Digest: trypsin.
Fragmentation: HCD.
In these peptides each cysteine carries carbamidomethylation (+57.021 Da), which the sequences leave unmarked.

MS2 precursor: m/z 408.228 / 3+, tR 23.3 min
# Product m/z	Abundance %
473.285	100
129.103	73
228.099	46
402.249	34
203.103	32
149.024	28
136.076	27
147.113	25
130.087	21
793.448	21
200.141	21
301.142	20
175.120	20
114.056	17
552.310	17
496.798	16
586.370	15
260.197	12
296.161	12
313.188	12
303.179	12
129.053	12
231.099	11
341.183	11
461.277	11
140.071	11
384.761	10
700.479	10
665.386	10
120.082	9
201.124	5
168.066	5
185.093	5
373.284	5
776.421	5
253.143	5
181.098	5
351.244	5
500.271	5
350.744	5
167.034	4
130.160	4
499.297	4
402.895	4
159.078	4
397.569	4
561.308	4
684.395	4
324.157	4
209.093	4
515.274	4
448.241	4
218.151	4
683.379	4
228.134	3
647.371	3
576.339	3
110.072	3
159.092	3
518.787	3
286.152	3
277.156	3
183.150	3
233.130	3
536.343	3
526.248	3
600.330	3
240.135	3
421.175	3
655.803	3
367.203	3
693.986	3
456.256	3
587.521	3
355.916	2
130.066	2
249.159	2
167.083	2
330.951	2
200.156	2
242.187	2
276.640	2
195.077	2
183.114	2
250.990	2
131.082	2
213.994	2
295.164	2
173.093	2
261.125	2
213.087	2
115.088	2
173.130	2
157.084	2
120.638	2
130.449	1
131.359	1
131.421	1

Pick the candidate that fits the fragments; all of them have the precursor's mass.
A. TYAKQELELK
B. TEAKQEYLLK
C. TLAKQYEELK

The answer is B.

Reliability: 99%
Annotated peaks: 147.113 y1, 260.197 y2, 373.284 y3, 536.343 y4, 665.386 y5, 793.448 y6, 461.277 y7++, 496.798 y8++, 561.308 y9++, 231.099 b2, 129.103 y1-H2O, 130.087 y1-NH3, 242.187 y2-H2O, 647.371 y5-H2O, 776.421 y6-NH3, 552.310 y9-H2O++, 213.087 b2-H2O, 203.103 a2, 421.175 int QEY, 136.076 immonium Y